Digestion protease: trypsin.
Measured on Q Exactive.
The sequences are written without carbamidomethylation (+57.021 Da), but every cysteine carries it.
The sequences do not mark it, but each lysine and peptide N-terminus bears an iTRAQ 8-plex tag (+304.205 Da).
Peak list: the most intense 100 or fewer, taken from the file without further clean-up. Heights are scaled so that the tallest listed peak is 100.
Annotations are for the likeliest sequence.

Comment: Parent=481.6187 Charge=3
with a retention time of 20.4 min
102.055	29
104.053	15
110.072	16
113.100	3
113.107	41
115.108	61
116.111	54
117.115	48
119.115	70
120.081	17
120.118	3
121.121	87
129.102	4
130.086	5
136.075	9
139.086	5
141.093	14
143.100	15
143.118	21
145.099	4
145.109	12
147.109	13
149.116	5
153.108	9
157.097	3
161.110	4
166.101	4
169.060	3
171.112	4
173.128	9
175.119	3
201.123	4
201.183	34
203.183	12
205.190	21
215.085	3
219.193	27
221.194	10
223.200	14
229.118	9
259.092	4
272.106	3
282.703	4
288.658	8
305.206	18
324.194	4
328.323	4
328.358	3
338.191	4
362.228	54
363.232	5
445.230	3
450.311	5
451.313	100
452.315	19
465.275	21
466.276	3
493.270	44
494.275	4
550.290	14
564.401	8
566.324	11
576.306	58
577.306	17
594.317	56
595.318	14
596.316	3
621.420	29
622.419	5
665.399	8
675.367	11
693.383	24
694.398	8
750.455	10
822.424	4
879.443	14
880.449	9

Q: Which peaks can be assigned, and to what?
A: 451.313 (y1 +K) | 564.401 (y2 +L) | 282.703 (y2 2+) | 621.420 (y3 +G) | 750.455 (y4 +E) | 362.228 (b1 +G) | 493.270 (b2 +M) | 594.317 (b3 +T) | 693.383 (b4 +V) | 822.424 (b5 +E) | 879.443 (b6 +G) | 576.306 (b3-H2O) | 675.367 (b4-H2O) | 465.275 (a2) | 566.324 (a3) | 143.118 (int(GL-CO)) | 171.112 (int(GL)) | 173.128 (int(TV-CO)) | 201.123 (int(TV)) | 229.118 (int(VE)) | 102.055 (imm. E) | 104.053 (imm. M) | 113.107 (reporter ion) | 115.108 (reporter ion) | 116.111 (reporter ion) | 117.115 (reporter ion) | 119.115 (reporter ion) | 120.118 (reporter ion) | 121.121 (reporter ion) | 363.232 (b1 M+1) | 452.315 (y1 M+1) | 466.276 (a2 M+1) | 494.275 (b2 M+1) | 577.306 (b3-H2O M+1) | 595.318 (b3 M+1) | 596.316 (b3 M+2) | 622.419 (y3 M+1) | 880.449 (b6 M+1)

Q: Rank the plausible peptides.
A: GMTVEGLK
ID confidence: near certain, 99%
Other contenders: none found